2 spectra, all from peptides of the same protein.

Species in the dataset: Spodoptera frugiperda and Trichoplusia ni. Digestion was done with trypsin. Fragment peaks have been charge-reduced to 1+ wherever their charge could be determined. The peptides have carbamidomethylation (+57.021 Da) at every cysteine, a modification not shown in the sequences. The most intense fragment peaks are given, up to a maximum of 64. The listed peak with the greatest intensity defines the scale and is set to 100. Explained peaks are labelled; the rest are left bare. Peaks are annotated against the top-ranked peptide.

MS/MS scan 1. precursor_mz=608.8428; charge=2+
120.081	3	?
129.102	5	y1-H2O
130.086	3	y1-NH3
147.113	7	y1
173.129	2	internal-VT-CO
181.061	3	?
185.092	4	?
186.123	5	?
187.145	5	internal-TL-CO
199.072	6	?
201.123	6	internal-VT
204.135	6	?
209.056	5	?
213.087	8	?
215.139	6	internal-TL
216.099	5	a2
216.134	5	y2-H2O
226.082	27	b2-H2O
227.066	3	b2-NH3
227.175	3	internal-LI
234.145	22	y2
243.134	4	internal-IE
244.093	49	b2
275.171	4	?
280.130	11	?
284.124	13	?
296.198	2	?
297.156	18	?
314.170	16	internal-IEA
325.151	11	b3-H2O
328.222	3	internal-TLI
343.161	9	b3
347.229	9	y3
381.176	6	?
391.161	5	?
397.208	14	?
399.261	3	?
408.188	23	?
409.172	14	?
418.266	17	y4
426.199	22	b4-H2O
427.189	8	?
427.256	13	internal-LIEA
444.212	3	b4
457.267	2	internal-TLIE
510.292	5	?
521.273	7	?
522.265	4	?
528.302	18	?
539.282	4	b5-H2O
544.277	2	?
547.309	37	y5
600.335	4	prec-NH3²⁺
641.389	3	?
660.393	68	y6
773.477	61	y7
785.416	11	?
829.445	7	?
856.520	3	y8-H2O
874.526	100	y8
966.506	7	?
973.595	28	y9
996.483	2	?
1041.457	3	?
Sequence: ENVTLIEAISK
Certainty: secure
Also possible: none in contention

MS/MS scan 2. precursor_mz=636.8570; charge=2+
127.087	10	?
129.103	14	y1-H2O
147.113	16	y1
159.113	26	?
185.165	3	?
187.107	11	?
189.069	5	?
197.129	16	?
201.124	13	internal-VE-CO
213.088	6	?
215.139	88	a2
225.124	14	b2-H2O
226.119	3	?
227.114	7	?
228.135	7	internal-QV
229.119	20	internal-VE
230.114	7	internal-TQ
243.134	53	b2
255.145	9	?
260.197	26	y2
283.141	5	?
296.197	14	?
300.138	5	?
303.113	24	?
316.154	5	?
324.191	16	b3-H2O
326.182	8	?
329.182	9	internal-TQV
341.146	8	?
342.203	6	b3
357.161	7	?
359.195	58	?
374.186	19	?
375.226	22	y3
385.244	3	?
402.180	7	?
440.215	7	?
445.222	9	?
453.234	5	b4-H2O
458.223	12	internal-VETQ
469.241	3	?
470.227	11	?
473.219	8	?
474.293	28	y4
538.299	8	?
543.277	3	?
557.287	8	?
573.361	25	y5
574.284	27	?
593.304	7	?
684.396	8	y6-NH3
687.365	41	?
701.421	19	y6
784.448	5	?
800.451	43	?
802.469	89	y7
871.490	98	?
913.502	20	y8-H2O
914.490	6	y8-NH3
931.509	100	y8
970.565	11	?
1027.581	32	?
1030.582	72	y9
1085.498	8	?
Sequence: ELVETQVVDLK
Certainty: secure
Also possible: none in contention

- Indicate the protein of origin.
  Thyroid receptor-interacting protein 11-like isoform X1 (LOC113505488, A0A7E5WV30, Trichoplusia ni).